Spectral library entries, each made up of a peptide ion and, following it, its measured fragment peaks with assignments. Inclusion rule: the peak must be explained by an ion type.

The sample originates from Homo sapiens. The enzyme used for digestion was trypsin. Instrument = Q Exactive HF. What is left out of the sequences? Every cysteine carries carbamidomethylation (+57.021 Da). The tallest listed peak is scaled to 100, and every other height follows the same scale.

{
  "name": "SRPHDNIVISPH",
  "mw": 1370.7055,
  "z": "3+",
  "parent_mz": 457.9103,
  "x": [110.071, 156.077, 235.119, 239.630, 244.140, 253.130, 297.143, 340.164, 354.164, 381.222, 410.706, 453.246, 478.252, 552.313, 707.321, 803.382],
  "intensity": [100, 33, 17, 6, 6, 32, 18, 18, 43, 6, 18, 8, 7, 8, 16, 32],
  "ann": ["imm H", "y1", "y2-H2O", "b4^2", "b2", "y2", "b5^2", "y3", "b6^2", "y7-H2O^2", "b7^2", "y4", "b4", "y5", "b6", "b7-NH3"]
}
Estimated confidence: 99%

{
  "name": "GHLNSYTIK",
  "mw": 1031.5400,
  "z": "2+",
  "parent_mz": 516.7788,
  "x": [110.072, 129.102, 130.086, 136.076, 147.113, 167.093, 195.088, 260.198, 308.173, 361.243, 488.268, 524.307, 611.340, 672.315, 708.360, 725.377, 838.473],
  "intensity": [100, 39, 45, 21, 68, 9, 22, 18, 7, 12, 14, 5, 8, 6, 5, 22, 21],
  "ann": ["imm H", "y1-H2O", "y1-NH3", "imm Y", "y1", "a2", "b2", "y2", "b3", "y3", "y8^2", "y4", "y5", "b6", "y6-NH3", "y6", "y7"]
}
Estimated confidence: 99%

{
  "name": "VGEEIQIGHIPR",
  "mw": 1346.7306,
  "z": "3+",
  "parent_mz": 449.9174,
  "x": [110.071, 129.103, 143.118, 157.097, 159.076, 171.114, 175.119, 187.071, 195.089, 241.082, 242.150, 251.151, 255.145, 259.092, 272.172, 308.171, 316.114, 385.256, 402.234, 429.198, 467.285, 522.314, 579.339, 692.420, 803.458, 820.479, 933.565],
  "intensity": [65, 41, 14, 35, 26, 20, 43, 74, 14, 7, 19, 11, 8, 14, 62, 13, 50, 23, 17, 9, 12, 17, 100, 71, 48, 83, 19],
  "ann": ["imm H", "a2", "IG-CO internal", "b2", "GE-CO internal", "IG internal", "y1", "GE internal", "GH internal", "EE-H2O internal", "IQ internal", "HI internal", "y2-NH3", "EE internal", "y2", "IGH internal", "GEE internal", "y3", "y7-NH3^2", "GEEI internal", "y8^2", "y4", "y5", "y6", "y7-NH3", "y7", "y8"]
}
Estimated confidence: 99%

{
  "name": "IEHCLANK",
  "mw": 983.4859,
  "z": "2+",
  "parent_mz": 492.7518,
  "x": [110.072, 129.103, 130.087, 133.044, 147.113, 215.140, 243.134, 244.129, 246.128, 249.099, 261.157, 267.109, 270.102, 274.123, 298.098, 332.194, 345.160, 362.184, 363.176, 371.688, 380.196, 409.130, 411.182, 427.139, 427.204, 445.278, 482.218, 512.232, 522.214, 540.226, 605.308, 653.308, 724.350, 725.340, 742.368, 871.409],
  "intensity": [91, 100, 37, 16, 39, 35, 10, 12, 17, 15, 25, 17, 6, 15, 30, 17, 12, 7, 6, 45, 19, 13, 14, 12, 15, 14, 15, 7, 8, 19, 36, 9, 9, 9, 25, 10],
  "ann": ["imm H", "y1-H2O", "y1-NH3", "imm C(cam)", "y1", "a2", "b2", "y2-NH3", "CL-CO internal", "EH-H2O internal", "y2", "EH internal", "HC-CO internal", "CL internal", "HC internal", "y3", "CLA internal", "b3-H2O", "y6-NH3^2", "y6^2", "b3", "EHC-H2O internal", "b7-NH3^2", "EHC internal", "y7-H2O^2", "y4", "HCLA internal", "a4", "b4-H2O", "b4", "y5", "b5", "b6", "y6-NH3", "y6", "y7"]
}
Estimated confidence: 99%

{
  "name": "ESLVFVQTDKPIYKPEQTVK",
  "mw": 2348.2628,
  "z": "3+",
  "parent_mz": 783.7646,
  "x": [120.081, 129.103, 136.076, 147.113, 185.165, 189.087, 199.071, 201.124, 213.160, 217.082, 219.149, 228.134, 230.114, 244.129, 247.144, 312.156, 330.166, 375.205, 401.239, 411.224, 429.236, 456.211, 475.287, 558.295, 601.843, 665.895, 683.373, 701.383, 773.925, 828.956, 837.956, 887.492, 952.512, 961.027, 992.544, 1010.558, 1011.060, 1202.678, 1330.771, 1546.846],
  "intensity": [26, 62, 10, 21, 15, 16, 42, 13, 10, 36, 32, 15, 11, 11, 30, 87, 55, 17, 11, 28, 20, 10, 16, 13, 16, 23, 13, 85, 25, 15, 31, 46, 12, 70, 24, 19, 30, 100, 18, 11],
  "ann": ["imm F", "y1-H2O", "imm Y", "y1", "LV-CO internal", "a2", "b2-H2O", "SL internal", "LV internal", "b2", "VF-CO internal", "VQ internal", "QT internal", "DK internal", "VF internal", "b3-H2O", "b3", "FVQ internal", "a4", "b4-H2O", "b4", "PEQT internal", "y4", "b5-H2O", "y10^2", "y11^2", "y6-H2O", "y6", "y13^2", "y14-H2O^2", "y14^2", "y15^2", "y16-NH3^2", "y16^2", "y8", "y17^2", "y17^2 isotope", "y10", "y11", "y13"]
}
Estimated confidence: 99%